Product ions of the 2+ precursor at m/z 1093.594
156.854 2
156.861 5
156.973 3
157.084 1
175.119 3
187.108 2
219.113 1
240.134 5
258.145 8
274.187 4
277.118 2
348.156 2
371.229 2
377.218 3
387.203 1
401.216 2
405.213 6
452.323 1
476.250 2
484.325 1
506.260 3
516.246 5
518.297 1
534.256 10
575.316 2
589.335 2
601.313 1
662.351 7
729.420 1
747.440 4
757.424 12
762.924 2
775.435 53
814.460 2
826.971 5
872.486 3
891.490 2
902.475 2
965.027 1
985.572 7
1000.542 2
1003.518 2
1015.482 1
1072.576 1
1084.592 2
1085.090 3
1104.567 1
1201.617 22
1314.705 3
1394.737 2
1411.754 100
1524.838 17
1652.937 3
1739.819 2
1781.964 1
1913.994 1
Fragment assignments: 175.119: y1 +R | 274.187: y2 +V | 575.316: y5 +TAE | 902.475: y9 | 1003.518: y10 +T | 1104.567: y11 +T | 1201.617: y12 +P | 601.313: y12^2+ | 1314.705: y13 +L | 1411.754: y14 +P | 1524.838: y15 +L | 762.924: y15^2+ | 1652.937: y16 +K | 826.971: y16^2+ | 1781.964: y17 +E | 891.490: y17^2+ | 965.027: y18^2+ +F | 1000.542: y19^2+ +A | 187.108: b2 +SV | 258.145: b3 +A | 405.213: b4 +F | 534.256: b5 +E | 662.351: b6 +K | 775.435: b7 +L | 872.486: b8 +P | 985.572: b9 +L | 1394.737: y14-NH3 | 240.134: b3-H2O | 387.203: b4-H2O | 516.246: b5-H2O | 757.424: b7-H2O | 377.218: a4 | 506.260: a5 | 747.440: a7 | 1084.592: precursor-H2O^2+ | 1085.090: precursor-NH3^2+ | 219.113: AF internal | 277.118: FE internal | 348.156: AFE internal | 371.229: EKL internal | 452.323: KLPL internal | 476.250: AFEK internal | 518.297: FEKL internal
Candidate peptides:
#1 SVAFEKLPLPTTGGNVTAEVR | near certain
Modified residues: none | Cleavages seen: 14 of 20 | Measured neutral mass: 2185.173 Da | Residues the ladder does not order: S1-V2, G13-V16, T17-E19

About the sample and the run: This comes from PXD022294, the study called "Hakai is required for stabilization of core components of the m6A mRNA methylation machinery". The sample derives from Drosophila melanogaster. Conditions of this sample: strain: S2R+; material: cells; genotype: control knockdown (lacZ dsRNA). Enzyme used for proteolysis: trypsin. Instrument used: Q Exactive Plus. Fragmentation used: HCD.